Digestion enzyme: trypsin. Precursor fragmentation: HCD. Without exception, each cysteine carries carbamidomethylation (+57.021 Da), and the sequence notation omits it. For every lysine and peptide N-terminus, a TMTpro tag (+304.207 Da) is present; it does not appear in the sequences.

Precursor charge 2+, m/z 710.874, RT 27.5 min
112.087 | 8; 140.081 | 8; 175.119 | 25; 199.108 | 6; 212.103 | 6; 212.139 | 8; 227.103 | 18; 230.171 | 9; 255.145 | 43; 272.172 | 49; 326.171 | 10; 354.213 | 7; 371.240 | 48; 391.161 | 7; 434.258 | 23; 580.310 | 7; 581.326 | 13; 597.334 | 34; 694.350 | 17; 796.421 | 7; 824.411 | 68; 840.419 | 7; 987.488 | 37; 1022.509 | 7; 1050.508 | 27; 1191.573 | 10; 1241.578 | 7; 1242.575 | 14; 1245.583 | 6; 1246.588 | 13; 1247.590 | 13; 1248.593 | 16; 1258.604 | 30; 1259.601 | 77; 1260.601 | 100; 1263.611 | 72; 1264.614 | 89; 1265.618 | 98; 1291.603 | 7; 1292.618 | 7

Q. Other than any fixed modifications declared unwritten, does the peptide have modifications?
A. None to report.

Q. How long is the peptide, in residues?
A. The peptide is 9 residues long.

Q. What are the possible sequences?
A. EFENPEVPR, 99%

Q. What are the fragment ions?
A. imm R-NH3 at 112.087, y1 at 175.119, y2-NH3 at 255.145, y2 at 272.172, internal PEV at 326.171, y3-NH3 at 354.213, y3 at 371.240, internal FEN at 391.161, b1 at 434.258, y5-NH3 at 580.310, b2 at 581.326, y5 at 597.334, y6-NH3 at 694.350, a4 at 796.421, b4 at 824.411, y7 at 840.419, y8 at 987.488, a6 at 1022.509, b6 at 1050.508